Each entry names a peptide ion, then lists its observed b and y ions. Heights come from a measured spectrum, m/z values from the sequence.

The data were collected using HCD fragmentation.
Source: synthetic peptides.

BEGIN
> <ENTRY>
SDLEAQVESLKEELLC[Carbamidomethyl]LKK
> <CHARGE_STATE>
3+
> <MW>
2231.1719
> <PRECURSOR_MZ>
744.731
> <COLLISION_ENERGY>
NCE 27
147.11[2] (y1), 203.07[19] (b2), 275.21[2] (y2), 316.15[23] (b3)
388.29[1] (y3), 445.19[15] (b4), 516.23[7] (b5), 548.32[3] (y4)
580.84[1] (y9^2), 637.38[2] (y10^2), 644.29[4] (b6), 661.41[3] (y5)
680.90[8] (y11^2), 743.36[2] (b7), 745.42[54] (y12^2), 774.49[2] (y6)
794.95[27] (y13^2), 858.98[38] (y14^2), 872.40[1] (b8), 894.50[100] (y15^2)
903.53[2] (y7), 959.02[84] (y16^2), 1015.56[39] (y17^2), 1032.58[4] (y8)
1073.08[5] (y18^2), 1160.67[2] (y9), 1360.79[1] (y11), 1489.83[1] (y12)
1588.90[1] (y13)
END

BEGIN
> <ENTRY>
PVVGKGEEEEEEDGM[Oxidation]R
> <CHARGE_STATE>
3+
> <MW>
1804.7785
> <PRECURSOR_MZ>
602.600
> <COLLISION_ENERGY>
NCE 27
175.12[3] (y1), 197.13[35] (b2), 296.20[6] (b3), 312.13[1] (y5^2)
334.19[2] (b7^2), 376.65[3] (y6^2), 379.18[12] (y3), 398.71[3] (b8^2)
463.23[9] (b9^2), 481.31[2] (b5), 494.20[12] (y4), 527.76[14] (b10^2)
592.28[11] (b11^2), 623.25[18] (y5), 656.80[3] (b12^2), 667.38[2] (b7)
714.31[5] (b13^2), 727.29[2] (y12^2), 752.29[12] (y6), 755.80[20] (y13^2)
805.34[100] (y14^2), 854.87[23] (y15^2), 881.33[7] (y7), 925.46[4] (b9)
1010.37[2] (y8), 1054.51[3] (b10), 1325.48[3] (y11)
END

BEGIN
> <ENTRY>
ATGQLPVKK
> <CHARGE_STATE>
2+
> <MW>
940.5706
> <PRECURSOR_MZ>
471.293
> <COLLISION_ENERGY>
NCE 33
147.11[44] (y1), 173.09[38] (b2), 275.21[33] (y2), 358.17[10] (b4)
374.28[9] (y3), 385.25[25] (y7^2), 435.77[30] (y8^2), 471.33[92] (y4)
584.41[37] (y5), 712.47[10] (y6), 769.49[100] (y7)
END

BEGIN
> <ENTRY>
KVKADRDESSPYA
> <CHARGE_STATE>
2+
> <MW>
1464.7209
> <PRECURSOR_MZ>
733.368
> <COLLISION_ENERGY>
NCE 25
228.17[6] (b2), 350.17[44] (y3), 437.20[8] (y4), 542.33[6] (b5)
558.79[10] (b10^2), 607.31[24] (b11^2), 619.79[33] (y11^2), 669.32[18] (y12^2)
688.84[100] (b12^2), 813.46[12] (b7), 924.41[8] (y8), 942.50[6] (b8)
1110.47[15] (y10), 1116.56[31] (b10), 1238.56[22] (y11), 1337.63[6] (y12)
END

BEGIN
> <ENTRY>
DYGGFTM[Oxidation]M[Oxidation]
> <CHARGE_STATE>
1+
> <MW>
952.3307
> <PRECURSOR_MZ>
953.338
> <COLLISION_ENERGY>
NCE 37
166.05[53] (y1), 279.10[21] (b2), 313.09[100] (y2), 336.12[21] (b3)
393.14[23] (b4), 414.14[22] (y3), 540.21[3] (b5), 641.26[2] (b6)
END

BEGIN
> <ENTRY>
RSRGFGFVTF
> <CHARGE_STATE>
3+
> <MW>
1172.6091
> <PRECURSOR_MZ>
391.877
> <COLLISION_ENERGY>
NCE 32
166.09[96] (y1), 200.62[2] (b3^2), 229.14[1] (b4^2), 267.13[18] (y2)
302.67[1] (b5^2), 331.18[31] (b6^2), 404.71[100] (b7^2), 454.25[36] (b8^2)
504.77[9] (b9^2), 661.35[6] (b6), 774.38[2] (y7), 808.42[16] (b7)
907.49[2] (b8)
END

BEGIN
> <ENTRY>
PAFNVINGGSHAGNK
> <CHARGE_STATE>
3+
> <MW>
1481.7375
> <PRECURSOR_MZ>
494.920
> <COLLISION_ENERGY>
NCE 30
131.08[2] (y2^2), 147.11[22] (y1), 169.10[67] (b2), 261.16[4] (y2)
263.64[9] (y5^2), 307.16[4] (y6^2), 316.17[19] (b3), 318.18[11] (y3)
335.67[5] (y7^2), 364.18[13] (y8^2), 389.21[19] (y4), 421.20[26] (y9^2)
430.21[55] (b4), 477.74[19] (y10^2), 526.27[11] (y5), 527.28[10] (y11^2)
529.28[100] (b5), 547.77[3] (b11^2), 584.30[10] (y12^2), 613.31[10] (y6)
642.36[7] (b6), 657.83[22] (y13^2), 670.33[14] (y7), 693.35[14] (y14^2)
727.35[44] (y8), 841.39[82] (y9), 954.48[23] (y10), 1053.54[5] (y11)
END